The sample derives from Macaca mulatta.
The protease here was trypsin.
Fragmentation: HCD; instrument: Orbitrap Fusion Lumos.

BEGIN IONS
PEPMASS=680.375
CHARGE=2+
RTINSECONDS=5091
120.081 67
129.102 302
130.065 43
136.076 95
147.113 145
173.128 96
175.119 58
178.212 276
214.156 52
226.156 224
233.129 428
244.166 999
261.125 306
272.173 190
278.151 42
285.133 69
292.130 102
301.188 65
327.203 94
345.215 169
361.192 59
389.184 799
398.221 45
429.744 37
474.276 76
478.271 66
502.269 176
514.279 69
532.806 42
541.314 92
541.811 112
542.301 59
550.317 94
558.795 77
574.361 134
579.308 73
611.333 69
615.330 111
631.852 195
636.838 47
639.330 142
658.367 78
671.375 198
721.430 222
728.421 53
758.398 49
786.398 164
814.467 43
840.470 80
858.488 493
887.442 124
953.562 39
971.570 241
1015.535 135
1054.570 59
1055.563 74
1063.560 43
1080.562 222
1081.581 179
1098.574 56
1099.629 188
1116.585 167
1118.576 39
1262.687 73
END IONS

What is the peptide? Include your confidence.
PYQIHFTKTPK, 99%

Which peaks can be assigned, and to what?
y2+ at 244.166; b3+ at 389.184; y7+ at 858.488; a2+ at 233.129; b2+ at 261.125; y1-H2O+ at 129.102; y8+ at 971.570; y2-H2O+ at 226.156; y6+ at 721.430; precursor-H2O++ at 671.375; y10++ at 631.852; y9+ at 1099.629; b4+ at 502.269; y3+ at 345.215; b9+ at 1116.585; b6+ at 786.398; y1+ at 147.113; b5+ at 639.330; b8+ at 1015.535; y5+ at 574.361; b7+ at 887.442; y9-NH3++ at 541.811; YQ internal at 292.130; immonium Y at 136.076; y9++ at 550.317; y3-H2O+ at 327.203; y9-H2O++ at 541.314; y7-H2O+ at 840.470; b9++ at 558.795; a4+ at 474.276; y10+ at 1262.687; a5+ at 611.333; HFTK internal at 514.279; HF internal at 285.133; immonium F at 120.081; a3+ at 361.192; b9-H2O+ at 1098.574; a6+ at 758.398; IHF internal at 398.221; y8-H2O+ at 953.562; y7++ at 429.744

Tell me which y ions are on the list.
y1, y2, y3, y5, y6, y7, y8, y9 and y10.